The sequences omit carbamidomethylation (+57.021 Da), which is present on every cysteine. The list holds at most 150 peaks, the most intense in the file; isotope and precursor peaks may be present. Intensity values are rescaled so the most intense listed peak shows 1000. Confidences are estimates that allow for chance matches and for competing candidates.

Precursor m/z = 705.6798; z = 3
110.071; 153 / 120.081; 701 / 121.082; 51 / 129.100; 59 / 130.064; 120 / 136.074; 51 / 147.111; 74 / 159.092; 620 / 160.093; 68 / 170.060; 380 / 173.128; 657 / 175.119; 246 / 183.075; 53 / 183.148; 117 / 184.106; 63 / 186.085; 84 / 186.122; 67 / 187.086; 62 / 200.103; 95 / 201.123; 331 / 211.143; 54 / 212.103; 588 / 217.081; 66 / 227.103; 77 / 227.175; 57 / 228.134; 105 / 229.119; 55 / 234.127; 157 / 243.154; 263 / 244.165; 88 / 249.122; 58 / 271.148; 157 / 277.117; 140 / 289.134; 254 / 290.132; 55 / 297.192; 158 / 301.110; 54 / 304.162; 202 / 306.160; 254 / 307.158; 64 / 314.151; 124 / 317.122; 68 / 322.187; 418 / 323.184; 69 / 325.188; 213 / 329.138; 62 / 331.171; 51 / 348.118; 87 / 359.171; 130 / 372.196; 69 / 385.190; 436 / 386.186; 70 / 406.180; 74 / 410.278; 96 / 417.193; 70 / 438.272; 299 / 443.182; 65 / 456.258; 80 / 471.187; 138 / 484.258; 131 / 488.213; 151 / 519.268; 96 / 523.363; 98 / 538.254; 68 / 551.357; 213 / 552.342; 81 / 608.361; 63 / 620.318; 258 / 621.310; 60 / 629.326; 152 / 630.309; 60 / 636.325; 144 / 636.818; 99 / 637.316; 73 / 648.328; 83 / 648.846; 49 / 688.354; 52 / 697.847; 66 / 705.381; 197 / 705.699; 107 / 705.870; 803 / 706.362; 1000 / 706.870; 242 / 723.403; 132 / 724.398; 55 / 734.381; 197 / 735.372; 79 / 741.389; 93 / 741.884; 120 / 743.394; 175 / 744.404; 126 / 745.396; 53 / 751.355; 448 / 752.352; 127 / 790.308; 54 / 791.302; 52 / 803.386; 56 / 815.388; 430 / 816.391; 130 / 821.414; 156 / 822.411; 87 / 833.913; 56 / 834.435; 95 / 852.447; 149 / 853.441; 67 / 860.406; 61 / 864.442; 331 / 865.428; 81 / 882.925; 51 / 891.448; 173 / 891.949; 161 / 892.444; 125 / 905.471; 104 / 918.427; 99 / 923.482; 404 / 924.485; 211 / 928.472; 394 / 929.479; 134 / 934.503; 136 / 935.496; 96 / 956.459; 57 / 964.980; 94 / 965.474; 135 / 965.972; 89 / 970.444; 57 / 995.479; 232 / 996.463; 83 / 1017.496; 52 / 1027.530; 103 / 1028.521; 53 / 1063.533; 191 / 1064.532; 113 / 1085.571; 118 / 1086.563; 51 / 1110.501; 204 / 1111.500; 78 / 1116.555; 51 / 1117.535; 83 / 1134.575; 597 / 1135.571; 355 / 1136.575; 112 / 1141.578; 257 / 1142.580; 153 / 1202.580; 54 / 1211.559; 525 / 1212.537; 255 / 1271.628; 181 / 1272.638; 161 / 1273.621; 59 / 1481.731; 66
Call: WFN[Deamidated]GQPIHAELSPVTDFR, 90%; alternatively WFNGQ[Deamidated]PIHAELSPVTDFR, 10%
The fragments leave the site open.
Calculated mass: 2114.0221 Da
Error: -2.2 ppm
Matched intensity: 25%
Cleavages seen: 13 of 17
Protein: Splicing factor U2AF 35 kDa subunit (U2AF1, A1A4K8)
Protein's organism: Bos taurus
Neutral mass: 2114.018 Da
Annotation (best match):
110.071: imm. H
120.081: imm. F
159.092: imm. W
160.093: imm. W isotope
175.119: y1
306.160: a2
322.187: y2
538.254: y4
636.325: y11++
734.381: y6
741.389: y13++
821.414: y7
822.411: y7 isotope
833.913: y15++
882.925: y16-NH3++
891.448: y16++
891.949: y16++ isotope
892.444: y16++ 2nd isotope
934.503: y8
956.459: y17-NH3++
964.980: y17++
965.474: y17++ isotope
965.972: y17++ 2nd isotope
1063.533: y9
1064.532: y9 isotope
1116.555: y10-H2O
1117.535: y10-NH3
1134.575: y10
1135.571: y10 isotope
1136.575: y10 2nd isotope
1271.628: y11
1272.638: y11 isotope

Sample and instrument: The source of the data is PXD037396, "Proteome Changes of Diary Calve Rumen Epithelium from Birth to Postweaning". The analysed material came from Bos taurus. Sample details: strain: Holstein; material: rumen epithelium. Proteolysis was carried out with trypsin. Tandem mass spectra were obtained on Q Exactive HF by means of HCD fragmentation.